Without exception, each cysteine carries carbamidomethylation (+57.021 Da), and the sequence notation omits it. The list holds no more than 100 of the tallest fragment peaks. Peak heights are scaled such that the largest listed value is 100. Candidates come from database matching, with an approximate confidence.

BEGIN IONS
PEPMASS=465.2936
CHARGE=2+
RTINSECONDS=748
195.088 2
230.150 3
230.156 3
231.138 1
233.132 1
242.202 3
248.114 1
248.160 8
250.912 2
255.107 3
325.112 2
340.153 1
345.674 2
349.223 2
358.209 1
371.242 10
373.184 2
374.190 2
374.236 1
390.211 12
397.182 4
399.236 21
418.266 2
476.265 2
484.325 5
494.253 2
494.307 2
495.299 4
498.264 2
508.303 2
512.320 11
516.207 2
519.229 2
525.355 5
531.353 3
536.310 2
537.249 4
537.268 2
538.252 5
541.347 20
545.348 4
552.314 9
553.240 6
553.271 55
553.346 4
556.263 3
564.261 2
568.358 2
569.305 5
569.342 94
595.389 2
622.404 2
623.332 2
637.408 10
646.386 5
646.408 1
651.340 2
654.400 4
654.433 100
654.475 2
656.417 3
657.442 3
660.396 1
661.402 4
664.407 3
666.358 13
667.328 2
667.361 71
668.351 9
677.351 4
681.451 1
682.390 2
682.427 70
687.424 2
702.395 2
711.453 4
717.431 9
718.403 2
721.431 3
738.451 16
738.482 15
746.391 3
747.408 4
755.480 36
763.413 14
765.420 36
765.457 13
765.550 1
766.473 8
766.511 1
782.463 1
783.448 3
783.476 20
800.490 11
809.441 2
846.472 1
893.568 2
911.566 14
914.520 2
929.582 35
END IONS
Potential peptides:
#1 RIEIGLTK | 99%
Elemental formula: C41H76N12O12 | Theoretical neutral mass: 928.5706 Da | Error: +2.2 ppm | Explained intensity: 49% | Backbone bonds with an ion: 6 of 7 | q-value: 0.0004 | Protein: dipeptidyl-peptidase I (PBANKA_0931300, A0A509AIK0) | Location: 395-402 | Organism: Plasmodium berghei | Residues the ladder does not order: R1-I2
Assignments: 248.160 -> y2, 418.266 -> y4, 531.353 -> y5, 660.396 -> y6, 399.236 -> b3, 512.320 -> b4, 569.342 -> b5, 682.427 -> b6, 783.476 -> b7, 230.150 -> y2-18, 231.138 -> y2-17, 494.307 -> b4-18, 495.299 -> b4-17, 552.314 -> b5-17, 371.242 -> a3, 484.325 -> a4, 541.347 -> a5, 654.433 -> a6, 755.480 -> a7, 929.582 -> parent

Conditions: Digested with trypsin. The data come from timsTOF Pro.